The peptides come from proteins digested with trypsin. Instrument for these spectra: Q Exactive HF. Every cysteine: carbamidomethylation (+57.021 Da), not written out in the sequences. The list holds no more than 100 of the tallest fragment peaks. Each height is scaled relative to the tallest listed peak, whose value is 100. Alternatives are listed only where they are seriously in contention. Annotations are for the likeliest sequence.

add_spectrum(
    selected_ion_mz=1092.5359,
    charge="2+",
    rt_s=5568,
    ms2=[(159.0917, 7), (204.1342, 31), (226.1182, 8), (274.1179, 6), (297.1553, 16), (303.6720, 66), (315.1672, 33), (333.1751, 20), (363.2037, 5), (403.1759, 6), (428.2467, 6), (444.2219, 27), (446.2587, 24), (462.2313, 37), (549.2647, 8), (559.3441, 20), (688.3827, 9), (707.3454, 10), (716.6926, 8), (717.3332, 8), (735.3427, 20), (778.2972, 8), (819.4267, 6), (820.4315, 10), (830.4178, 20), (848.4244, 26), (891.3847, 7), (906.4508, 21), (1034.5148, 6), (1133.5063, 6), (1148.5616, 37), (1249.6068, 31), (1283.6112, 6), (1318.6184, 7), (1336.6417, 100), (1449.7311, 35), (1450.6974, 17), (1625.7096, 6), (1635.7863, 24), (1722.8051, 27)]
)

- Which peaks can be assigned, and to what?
  1336.64 -> y14, 462.23 -> b4, 1148.56 -> y12, 1449.73 -> y15, 315.17 -> b3, 204.13 -> y2, 1249.61 -> y13, 444.22 -> b4-H2O, 1722.81 -> y17, 848.42 -> b7, 446.26 -> y4, 1635.79 -> y16, 906.45 -> y8, 559.34 -> y5, 333.18 -> y3, 830.42 -> b7-H2O, 735.34 -> b6, 297.16 -> b3-H2O, 707.35 -> a6, 820.43 -> a7, 688.38 -> y6, 549.26 -> b5, 717.33 -> b6-H2O, 1318.62 -> y14-H2O, 159.09 -> imm. W, 1625.71 -> b16, 428.25 -> y4-H2O, 1133.51 -> b11-NH3, 274.12 -> internal-SW, 819.43 -> y7, 1034.51 -> y10, 363.20 -> internal-KFS

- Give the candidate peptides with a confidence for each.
  #1 ADKFSWISTGGGASMELLEGK	99%

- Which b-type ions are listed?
  b3, b4, b5, b6, b7 and b16.

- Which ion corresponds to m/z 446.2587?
  Assignment for m/z 446.2587: y4, i.e. the last 4 residues (LEGK), charge 1+.